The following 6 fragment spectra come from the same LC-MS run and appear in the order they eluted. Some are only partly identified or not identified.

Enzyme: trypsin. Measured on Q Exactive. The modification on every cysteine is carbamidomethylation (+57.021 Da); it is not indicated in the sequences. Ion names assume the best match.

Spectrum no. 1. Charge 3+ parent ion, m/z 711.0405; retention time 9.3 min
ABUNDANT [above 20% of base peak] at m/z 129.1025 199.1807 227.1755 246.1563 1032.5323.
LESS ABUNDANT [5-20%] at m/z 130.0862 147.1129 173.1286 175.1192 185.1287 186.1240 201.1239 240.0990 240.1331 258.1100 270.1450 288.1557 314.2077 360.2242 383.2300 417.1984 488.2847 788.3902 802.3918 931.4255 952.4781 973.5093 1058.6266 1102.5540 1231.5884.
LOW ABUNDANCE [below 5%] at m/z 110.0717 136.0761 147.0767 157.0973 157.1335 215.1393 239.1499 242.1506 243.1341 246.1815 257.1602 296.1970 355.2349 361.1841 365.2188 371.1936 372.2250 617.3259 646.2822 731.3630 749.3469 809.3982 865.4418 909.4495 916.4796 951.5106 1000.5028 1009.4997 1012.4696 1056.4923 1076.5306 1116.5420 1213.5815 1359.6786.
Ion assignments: 129.1025 (y1-H2O), 130.0862 (y1-NH3), 147.1129 (y1), 173.1286 (LS-CO internal), 186.1240 (GK internal), 199.1807 (a2), 201.1239 (LS internal), 215.1393 (IE-CO internal), 227.1755 (b2), 240.0990 (EQ-H2O internal), 243.1341 (IE internal), 246.1815 (y2), 257.1602 (QK internal), 258.1100 (EQ internal), 270.1450 (LSS-H2O internal), 288.1557 (LSS internal), 296.1970 (b3-H2O), 314.2077 (b3), 360.2242 (y3), 371.1936 (IEQ internal), 383.2300 (b4-H2O), 417.1984 (SSIE internal), 488.2847 (y4), 617.3259 (y5), 731.3630 (y6), 788.3902 (y7), 865.4418 (y15 2+), 916.4796 (y8), 952.4781 (y17 2+), 973.5093 (y9), 1000.5028 (y18-NH3 2+), 1102.5540 (y10), 1213.5815 (y11-H2O), 1231.5884 (y11), 1359.6786 (y12)
Proposed sequence: ILSSIEQKEEGKGNEQNVK with an M+1 precursor
Confidence: 0.99
Close rivals: n/a
Calculated mass: 2129.0964 Da
Matched intensity: 71%
Residues the ladder does not order: I5-Q7

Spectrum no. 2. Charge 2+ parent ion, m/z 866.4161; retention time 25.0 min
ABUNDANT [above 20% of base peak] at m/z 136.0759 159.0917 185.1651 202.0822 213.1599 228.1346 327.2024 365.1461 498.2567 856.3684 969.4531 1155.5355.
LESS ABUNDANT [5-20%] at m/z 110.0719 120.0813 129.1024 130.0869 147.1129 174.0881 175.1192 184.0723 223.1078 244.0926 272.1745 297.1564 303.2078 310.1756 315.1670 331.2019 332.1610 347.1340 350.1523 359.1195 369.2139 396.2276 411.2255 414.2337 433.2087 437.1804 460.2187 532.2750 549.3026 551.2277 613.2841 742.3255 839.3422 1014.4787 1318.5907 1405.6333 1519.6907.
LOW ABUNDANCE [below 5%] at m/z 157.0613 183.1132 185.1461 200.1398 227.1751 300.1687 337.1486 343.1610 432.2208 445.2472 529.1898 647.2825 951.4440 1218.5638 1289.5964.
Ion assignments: -
Proposed sequence: not identified

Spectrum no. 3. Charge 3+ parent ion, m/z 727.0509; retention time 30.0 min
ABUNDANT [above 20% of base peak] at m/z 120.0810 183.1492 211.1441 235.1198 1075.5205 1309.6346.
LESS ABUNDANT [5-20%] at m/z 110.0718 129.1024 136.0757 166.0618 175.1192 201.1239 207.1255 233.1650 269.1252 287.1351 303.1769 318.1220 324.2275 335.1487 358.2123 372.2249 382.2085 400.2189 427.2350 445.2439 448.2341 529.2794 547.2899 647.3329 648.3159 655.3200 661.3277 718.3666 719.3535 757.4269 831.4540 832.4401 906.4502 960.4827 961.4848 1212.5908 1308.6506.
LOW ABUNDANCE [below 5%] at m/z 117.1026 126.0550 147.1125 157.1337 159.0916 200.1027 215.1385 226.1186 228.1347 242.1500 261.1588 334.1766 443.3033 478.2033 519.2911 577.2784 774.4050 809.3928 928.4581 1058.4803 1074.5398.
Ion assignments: 110.0718 (imm. H), 120.0810 (imm. F), 175.1192 (y1), 183.1492 (a2), 200.1027 (AAG internal), 207.1255 (PH-CO internal), 211.1441 (b2), 233.1650 (LF-CO internal), 235.1198 (PH internal), 242.1500 (AGL internal), 261.1588 (LF internal), 287.1351 (SAAG internal), 318.1220 (y2-NH3), 324.2275 (b3), 335.1487 (y2), 358.2123 (PLF internal), 445.2439 (PLFS internal), 448.2341 (y3), 478.2033 (PHNE internal), 577.2784 (y4), 648.3159 (y5), 655.3200 (y11 2+), 719.3535 (y6), 757.4269 (b8), 832.4401 (y7), 928.4581 (y17 2+), 961.4848 (y8), 1058.4803 (y9-NH3), 1075.5205 (y9), 1212.5908 (y10), 1309.6346 (y11)
Proposed sequence: IPLFSAAGLPHNEIAAQ[Deamidated]ICR
Confidence: 0.98
Close rivals: n/a
Calculated mass: 2178.1256 Da
Matched intensity: 71%
Residues the ladder does not order: I1-P2, F4-G8

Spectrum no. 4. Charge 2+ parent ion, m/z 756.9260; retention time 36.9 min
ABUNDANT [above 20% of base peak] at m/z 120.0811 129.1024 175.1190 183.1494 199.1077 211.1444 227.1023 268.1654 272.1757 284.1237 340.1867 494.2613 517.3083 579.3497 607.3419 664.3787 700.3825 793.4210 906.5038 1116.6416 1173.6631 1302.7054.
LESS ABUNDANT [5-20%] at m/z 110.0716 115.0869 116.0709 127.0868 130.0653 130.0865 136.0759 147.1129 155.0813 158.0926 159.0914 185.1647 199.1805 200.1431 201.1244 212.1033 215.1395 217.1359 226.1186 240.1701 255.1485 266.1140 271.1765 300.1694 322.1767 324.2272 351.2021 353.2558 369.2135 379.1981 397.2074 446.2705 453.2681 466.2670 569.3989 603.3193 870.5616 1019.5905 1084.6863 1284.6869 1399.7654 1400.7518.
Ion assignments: 120.0811 (imm. F), 127.0868 (GP-CO internal), 155.0813 (GP internal), 158.0926 (y1-NH3), 175.1190 (y1), 183.1494 (a2), 199.1077 (PE-CO internal), 211.1444 (b2), 227.1023 (PE internal), 266.1140 (PEG-H2O internal), 268.1654 (GPI internal), 271.1765 (y2-NH3), 284.1237 (PEG internal), 322.1767 (b3-H2O), 324.2272 (PIL internal), 340.1867 (b3), 369.2135 (a4), 379.1981 (b4-H2O), 397.2074 (b4), 446.2705 (y4), 453.2681 (PILE internal), 466.2670 (a5), 494.2613 (b5), 517.3083 (y5), 579.3497 (a6), 607.3419 (b6), 664.3787 (y6), 700.3825 (y13 2+), 793.4210 (y7), 906.5038 (y8), 1019.5905 (y9), 1116.6416 (y10), 1173.6631 (y11), 1284.6869 (y12-H2O), 1302.7054 (y12), 1399.7654 (y13)
Proposed sequence: IPEGPILEFASALR
Confidence: 0.99
Close rivals: n/a
Calculated mass: 1511.8348 Da
Matched intensity: 79%
Peptide ends: one end was not made by the enzyme
Residues the ladder does not order: S11-L13

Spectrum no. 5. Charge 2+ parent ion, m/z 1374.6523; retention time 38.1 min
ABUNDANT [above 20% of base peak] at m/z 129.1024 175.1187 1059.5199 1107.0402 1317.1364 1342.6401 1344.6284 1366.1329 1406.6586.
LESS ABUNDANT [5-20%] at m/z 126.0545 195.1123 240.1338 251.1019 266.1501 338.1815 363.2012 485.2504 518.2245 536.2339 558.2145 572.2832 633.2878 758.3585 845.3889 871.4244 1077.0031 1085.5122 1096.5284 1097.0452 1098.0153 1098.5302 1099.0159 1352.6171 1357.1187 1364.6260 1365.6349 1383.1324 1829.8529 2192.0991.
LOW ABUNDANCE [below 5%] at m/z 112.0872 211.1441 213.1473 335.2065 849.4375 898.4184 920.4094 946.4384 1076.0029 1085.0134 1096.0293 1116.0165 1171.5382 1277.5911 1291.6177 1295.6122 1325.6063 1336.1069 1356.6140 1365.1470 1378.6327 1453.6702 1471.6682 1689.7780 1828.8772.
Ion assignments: 112.0872 (imm. R-NH3), 175.1187 (y1), 195.1123 (PP internal), 211.1441 (PL internal), 251.1019 (a2), 266.1501 (PPA internal), 338.1815 (y2), 363.2012 (PPPA internal), 485.2504 (y3), 558.2145 (b4), 572.2832 (y4), 758.3585 (y5), 845.3889 (y6), 920.4094 (b8), 946.4384 (y7), 1059.5199 (y8), 1096.0293 (y19 2+), 1096.5284 (y19 2+ iso1), 1171.5382 (y20 2+), 1317.1364 (y22 2+), 1325.6063 (y11-NH3), 1342.6401 (y11), 1365.6349 (precursor-H2O 2+), 1366.1329 (precursor-NH3 2+), 1406.6586 (b12), 1453.6702 (y12-H2O), 1471.6682 (y12), 1689.7780 (b15), 1828.8772 (y15)
Proposed sequence: DYKEPPPAPLFEPGELTSWSFYR plus a sodium ion in place of a proton (+21.982 Da), site not determined
Confidence: 0.90
Close rivals: n/a

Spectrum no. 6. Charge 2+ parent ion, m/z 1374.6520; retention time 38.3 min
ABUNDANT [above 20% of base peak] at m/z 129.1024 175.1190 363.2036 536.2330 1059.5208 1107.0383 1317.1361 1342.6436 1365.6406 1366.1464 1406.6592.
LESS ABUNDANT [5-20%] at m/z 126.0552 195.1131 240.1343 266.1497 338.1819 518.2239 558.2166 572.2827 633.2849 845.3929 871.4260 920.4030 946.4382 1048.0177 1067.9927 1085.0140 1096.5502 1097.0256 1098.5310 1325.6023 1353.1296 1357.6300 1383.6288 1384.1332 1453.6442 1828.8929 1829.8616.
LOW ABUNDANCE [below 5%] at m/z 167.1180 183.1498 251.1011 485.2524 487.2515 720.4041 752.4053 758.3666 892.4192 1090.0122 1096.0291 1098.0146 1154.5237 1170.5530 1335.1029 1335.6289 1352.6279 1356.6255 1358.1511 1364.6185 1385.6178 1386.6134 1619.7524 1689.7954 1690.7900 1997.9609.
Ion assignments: -
Proposed sequence: unidentified